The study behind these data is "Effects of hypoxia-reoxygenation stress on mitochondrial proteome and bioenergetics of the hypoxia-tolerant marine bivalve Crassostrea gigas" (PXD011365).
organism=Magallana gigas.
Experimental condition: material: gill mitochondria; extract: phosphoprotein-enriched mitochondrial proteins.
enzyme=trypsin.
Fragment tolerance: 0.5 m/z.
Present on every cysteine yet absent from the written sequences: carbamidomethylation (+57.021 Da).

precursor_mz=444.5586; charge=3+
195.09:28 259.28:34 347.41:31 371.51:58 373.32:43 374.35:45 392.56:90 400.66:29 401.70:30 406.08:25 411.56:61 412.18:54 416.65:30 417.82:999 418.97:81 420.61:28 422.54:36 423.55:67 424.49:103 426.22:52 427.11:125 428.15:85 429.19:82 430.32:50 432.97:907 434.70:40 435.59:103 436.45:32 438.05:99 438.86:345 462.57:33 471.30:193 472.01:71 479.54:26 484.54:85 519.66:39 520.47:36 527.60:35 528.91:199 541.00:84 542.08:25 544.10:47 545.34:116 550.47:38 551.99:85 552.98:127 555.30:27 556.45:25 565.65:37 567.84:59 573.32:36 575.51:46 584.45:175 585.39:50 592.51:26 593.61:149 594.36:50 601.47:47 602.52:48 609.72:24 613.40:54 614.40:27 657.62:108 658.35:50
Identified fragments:
- precursor-H2O^3, 438.86
- y(9)^2, 528.91
- y(8)^2, 471.30
- b(10)-H2O^2, 584.45
- b(10)^2 or y(10)-H2O^2, 593.61
- b(9)-H2O^2, 541.00
- y(5), 613.40
- y(5) iso1, 614.40
Assignment: QM[Oxidation]DSLKEHLSK
ID confidence: very strong
Monoisotopic mass: 1330.6551 Da; Precursor error: -0.8 ppm; Matched intensity: 20%; Bonds covered: 3 of 10